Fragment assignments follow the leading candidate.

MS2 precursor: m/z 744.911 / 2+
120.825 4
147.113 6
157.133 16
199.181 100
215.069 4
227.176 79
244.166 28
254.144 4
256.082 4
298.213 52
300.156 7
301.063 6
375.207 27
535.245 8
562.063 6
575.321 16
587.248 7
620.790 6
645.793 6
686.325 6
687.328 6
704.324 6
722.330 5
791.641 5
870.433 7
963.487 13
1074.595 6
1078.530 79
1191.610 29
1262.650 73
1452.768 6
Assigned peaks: y1 +K at 147.11 | y2 +P at 244.17 | y3 +M at 375.21 | y5 +TV at 575.32 | y10 at 1078.53 | y11 +I at 1191.61 | y12 +A at 1262.65 | b2 +II at 227.18 | b3 +A at 298.21 | a2 at 199.18 | int AID at 300.16
Putative peptide: IIAIDGSMITVMPK (99%)
PTMs: none
Formula: C66H117N15O19S2
Monoisotopic mass: 1487.8092 Da
Intensity explained: 79%
Backbone bonds with an ion: 7 of 13
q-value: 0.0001
Measured neutral mass: 1487.807 Da

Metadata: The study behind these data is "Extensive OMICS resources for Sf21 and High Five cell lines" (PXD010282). The study's record names Spodoptera frugiperda and Trichoplusia ni. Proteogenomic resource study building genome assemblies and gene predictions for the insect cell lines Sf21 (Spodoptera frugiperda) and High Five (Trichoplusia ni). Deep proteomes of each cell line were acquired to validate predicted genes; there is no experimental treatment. Experimental condition: strain: High Five; material: cells; extract: tryptic peptides, high pH reversed-phase prefractionated; method: MaxQuant Andromeda peak list, HCD FTMS. Peptides were generated by digestion with trypsin. The software merged each recognised isotope cluster into one peak at charge 1.